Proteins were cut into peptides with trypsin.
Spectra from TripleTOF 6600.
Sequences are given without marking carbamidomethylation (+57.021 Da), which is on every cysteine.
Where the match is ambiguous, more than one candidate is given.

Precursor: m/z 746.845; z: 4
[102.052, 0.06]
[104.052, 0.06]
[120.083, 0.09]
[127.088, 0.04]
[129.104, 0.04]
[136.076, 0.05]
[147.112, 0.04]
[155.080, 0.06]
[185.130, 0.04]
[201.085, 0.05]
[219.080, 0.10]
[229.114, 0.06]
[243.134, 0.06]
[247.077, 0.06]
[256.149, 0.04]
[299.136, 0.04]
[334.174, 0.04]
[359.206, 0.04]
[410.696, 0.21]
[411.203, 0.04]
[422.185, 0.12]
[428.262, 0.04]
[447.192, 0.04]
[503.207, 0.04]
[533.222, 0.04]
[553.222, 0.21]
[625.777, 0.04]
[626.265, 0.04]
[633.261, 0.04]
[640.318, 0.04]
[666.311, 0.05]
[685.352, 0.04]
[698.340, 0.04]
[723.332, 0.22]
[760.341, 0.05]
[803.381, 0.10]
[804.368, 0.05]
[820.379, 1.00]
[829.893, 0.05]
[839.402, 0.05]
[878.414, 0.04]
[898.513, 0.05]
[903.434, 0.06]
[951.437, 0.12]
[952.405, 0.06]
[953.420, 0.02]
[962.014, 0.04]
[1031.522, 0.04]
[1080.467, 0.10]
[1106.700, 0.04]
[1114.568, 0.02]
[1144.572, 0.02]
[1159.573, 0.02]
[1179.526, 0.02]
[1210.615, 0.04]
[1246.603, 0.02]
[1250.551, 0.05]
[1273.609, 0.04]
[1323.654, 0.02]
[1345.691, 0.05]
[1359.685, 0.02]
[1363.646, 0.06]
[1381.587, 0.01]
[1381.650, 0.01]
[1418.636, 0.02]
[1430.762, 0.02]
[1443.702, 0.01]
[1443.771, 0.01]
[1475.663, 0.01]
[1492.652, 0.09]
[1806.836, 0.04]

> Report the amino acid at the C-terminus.
Arginine [R].

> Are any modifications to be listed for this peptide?
Nope.

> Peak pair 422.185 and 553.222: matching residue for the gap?
The residue matching the gap of 131.037 is methionine (M), residue mass 131.040.

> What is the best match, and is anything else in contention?
DMSQADFGRLEIELAEVEMPGLMSCR - 99%

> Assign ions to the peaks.
104.052	imm M
120.083	imm F
185.130	internal LA
219.080	a2+
243.134	internal LE
247.077	b2+
410.696	y7++
422.185	y3+
553.222	y4+
625.777	b11++
666.311	y5+
723.332	y6+
803.381	b14++
820.379	y7+
829.893	b15-H2O++
903.434	b16++
951.437	y8+
1080.467	y9+
1179.526	y10+
1250.551	b11+
1273.609	b23-NH3++
1363.646	b12+
1475.663	b13-NH3+
1492.652	b13+

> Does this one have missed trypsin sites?
missed=1; after R9.

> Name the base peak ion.
The ion at m/z 820.379 is y7+, corresponding to the last 7 residues (PGLMSCR), charge 1+.

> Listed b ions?
b2, b11, b12, b13, b14 and b16.